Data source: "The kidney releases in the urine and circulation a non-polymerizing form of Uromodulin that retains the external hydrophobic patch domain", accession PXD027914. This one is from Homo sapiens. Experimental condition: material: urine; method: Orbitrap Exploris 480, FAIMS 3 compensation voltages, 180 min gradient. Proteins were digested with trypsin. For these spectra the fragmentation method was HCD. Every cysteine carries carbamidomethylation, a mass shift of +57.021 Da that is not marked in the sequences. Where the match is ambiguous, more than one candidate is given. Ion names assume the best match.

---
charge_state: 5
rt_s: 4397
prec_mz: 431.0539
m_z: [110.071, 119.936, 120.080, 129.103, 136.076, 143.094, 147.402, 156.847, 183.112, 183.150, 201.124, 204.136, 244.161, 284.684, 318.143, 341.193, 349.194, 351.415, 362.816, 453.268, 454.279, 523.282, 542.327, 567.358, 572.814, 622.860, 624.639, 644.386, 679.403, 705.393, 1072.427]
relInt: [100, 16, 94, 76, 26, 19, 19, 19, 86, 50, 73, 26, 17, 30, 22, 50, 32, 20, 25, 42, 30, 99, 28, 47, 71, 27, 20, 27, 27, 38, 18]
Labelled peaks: 204.136 (y2) | 341.193 (y3) | 454.279 (y4) | 567.358 (y5) | 679.403 (y12^2) | 453.268 (y12^3) | 362.816 (y16^5) | 129.103 (y1-H2O) | 201.124 (a2) | 110.071 (H immonium)
Plausible peptides:
1) EVLPLNQAHRVEVVLLHGK: very likely
Modifications: none
Formula: C97H163N29O26
Calculated monoisotopic mass: 2150.2324 Da
Backbone bonds with an ion: 6 of 18
Source protein: Protein ABHD14A (ABHD14A, Q9BUJ0)
Taxon: Homo sapiens
Observed mass: 2150.233 Da
Residues the ladder does not order: E1-L3, P4-Q7, A8-V14, G18-K19